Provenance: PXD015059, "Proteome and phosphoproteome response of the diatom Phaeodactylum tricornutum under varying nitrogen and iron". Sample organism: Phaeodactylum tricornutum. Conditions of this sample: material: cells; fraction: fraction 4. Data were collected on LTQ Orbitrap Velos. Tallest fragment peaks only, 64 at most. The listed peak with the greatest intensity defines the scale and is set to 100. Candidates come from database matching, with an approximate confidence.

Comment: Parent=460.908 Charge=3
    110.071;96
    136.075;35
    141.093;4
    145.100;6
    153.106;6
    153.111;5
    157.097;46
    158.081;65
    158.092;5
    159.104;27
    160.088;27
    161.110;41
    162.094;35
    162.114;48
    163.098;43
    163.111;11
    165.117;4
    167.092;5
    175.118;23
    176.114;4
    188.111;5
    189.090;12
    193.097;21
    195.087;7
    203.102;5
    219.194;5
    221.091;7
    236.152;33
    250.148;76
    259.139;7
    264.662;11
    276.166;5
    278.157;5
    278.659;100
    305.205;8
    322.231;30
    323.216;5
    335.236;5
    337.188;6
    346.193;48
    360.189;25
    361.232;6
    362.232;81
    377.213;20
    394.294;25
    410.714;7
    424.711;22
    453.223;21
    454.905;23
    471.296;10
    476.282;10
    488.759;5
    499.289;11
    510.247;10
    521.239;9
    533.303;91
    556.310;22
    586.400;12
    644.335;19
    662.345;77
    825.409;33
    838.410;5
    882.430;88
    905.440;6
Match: [iTRAQ8plex]-GHGYEGVTTR (0.99)
Modifications: an iTRAQ 8-plex tag on the N-terminus
Chemical formula: C52[13C]7H93N18[15N]O19
Monoisotopic mass: 1379.7100 Da
Share of listed intensity explained: 64%
Cleavages seen: 9 of 9
Fragment annotation:
immonium H	110.071
immonium Y	136.075
int. GV	157.097
y1-NH3	158.092
int. HG-CO	167.092
y1	175.118
int. GY-CO	193.097
int. HG	195.087
int. TT	203.102
int. GY	221.091
b2 2+	250.148
y2-NH3	259.139
y2	276.166
b3 2+	278.659
b4 2+	360.189
b1	362.232
y3	377.213
b5 2+	424.711
b6 2+	453.223
p-H2O 3+	454.905
a2	471.296
y4	476.282
b2	499.289
y9 2+	510.247
y5	533.303
b3	556.310
y6-H2O	644.335
y6	662.345
y7	825.409
y8	882.430
b6	905.440